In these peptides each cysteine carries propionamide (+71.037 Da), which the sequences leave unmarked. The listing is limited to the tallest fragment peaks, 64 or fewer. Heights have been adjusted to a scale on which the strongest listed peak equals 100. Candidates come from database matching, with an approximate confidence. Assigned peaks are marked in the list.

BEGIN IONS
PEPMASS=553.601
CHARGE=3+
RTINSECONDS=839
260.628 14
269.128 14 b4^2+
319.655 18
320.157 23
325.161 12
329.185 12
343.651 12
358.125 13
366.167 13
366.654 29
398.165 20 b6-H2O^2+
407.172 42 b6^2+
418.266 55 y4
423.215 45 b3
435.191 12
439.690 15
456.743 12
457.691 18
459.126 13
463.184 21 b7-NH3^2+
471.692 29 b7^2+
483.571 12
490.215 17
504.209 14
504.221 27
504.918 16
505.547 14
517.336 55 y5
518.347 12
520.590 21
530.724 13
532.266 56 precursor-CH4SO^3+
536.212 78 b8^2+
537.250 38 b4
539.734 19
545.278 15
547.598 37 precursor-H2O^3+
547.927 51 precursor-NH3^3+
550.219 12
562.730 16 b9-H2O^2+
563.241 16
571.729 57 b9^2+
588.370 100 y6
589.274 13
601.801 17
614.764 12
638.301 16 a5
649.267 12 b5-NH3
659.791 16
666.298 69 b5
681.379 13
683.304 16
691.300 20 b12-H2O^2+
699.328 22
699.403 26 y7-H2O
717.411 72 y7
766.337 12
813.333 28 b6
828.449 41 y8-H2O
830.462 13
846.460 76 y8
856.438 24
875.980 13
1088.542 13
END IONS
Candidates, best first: {"ERHNEM[+15.9949]EEAVGTIK": 0.99}
PTMs: oxidation on M6 | Molecular formula: C67H111N21O26S | Theoretical neutral mass: 1657.7730 Da | Matched intensity: 64% | Cleavages seen: 8 of 13

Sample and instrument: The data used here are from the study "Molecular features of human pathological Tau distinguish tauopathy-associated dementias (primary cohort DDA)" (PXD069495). This sample is of Homo sapiens origin. Experimental condition: material: cerebral cortex; clinical group: chronic traumatic encephalopathy; extract: sarkosyl-insoluble fraction. Enzymatic digestion was performed using trypsin. Data acquired on timsTOF Pro.